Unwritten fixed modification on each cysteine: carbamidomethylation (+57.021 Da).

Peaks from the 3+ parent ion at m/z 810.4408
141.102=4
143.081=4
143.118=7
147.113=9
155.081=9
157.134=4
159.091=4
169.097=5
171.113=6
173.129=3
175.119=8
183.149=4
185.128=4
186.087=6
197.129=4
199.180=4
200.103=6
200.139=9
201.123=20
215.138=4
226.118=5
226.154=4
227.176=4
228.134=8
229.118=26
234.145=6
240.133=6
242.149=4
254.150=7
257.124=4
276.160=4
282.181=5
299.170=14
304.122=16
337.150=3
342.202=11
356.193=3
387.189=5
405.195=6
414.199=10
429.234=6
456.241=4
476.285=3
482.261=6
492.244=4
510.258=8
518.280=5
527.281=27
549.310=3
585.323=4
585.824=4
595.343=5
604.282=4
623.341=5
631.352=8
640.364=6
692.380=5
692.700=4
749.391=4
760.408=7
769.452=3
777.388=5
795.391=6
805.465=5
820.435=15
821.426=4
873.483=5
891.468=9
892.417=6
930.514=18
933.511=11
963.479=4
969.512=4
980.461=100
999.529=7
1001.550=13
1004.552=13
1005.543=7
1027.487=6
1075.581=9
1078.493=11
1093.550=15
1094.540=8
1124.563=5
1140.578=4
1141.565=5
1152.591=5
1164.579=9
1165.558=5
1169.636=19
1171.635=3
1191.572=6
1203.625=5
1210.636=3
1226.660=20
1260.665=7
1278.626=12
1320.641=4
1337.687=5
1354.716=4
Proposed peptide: GLAGHLAEALAAQGPAAGLELLEEK - confident
Elemental formula: C107H177N29O35
Backbone bonds with an ion: 18 of 24
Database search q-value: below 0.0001
Protein's organism: Bos taurus
Precursor neutral mass: 2428.301 Da
Annotated peaks: {"a2+": 143.118, "y1+": 147.113, "b2+": 171.113, "int(AAG)": 200.103, "int(GPA)": 226.118, "int(PAA)": 240.133, "b3+": 242.149, "int(AQG)": 257.124, "b4+": 299.170, "y3-H2O+": 387.189, "y3+": 405.195, "y4+": 518.280, "b6+": 549.310, "y11++": 585.323, "y11++ isotope": 585.824, "b8+": 749.391, "y6+": 760.408, "b9+": 820.435, "y7+": 873.483, "b20-NH3++": 891.468, "y8+": 930.514, "b10+": 933.511, "y9+": 1001.550, "b11+": 1004.552, "b12+": 1075.581, "y11+": 1169.636, "y12+": 1226.660, "b14+": 1260.665, "y13-NH3+": 1337.687, "y13+": 1354.716}
Another precursor seems to contribute: DLLNALPNMFTNTR [z=2] - y1+ 175.119, b2+ 229.118, b3+ 342.202, b4+ 456.241, b5+ 527.281, b6+ 640.364, y8+ 980.461, y10+ 1164.579, y11+ 1278.626

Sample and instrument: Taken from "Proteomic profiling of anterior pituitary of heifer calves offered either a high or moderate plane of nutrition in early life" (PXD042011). Organism of origin: Bos taurus. Recorded for this sample: material: anterior pituitary; time: 21 weeks of age. Protease: trypsin. Recorded with HCD fragmentation (instrument: Q Exactive HF).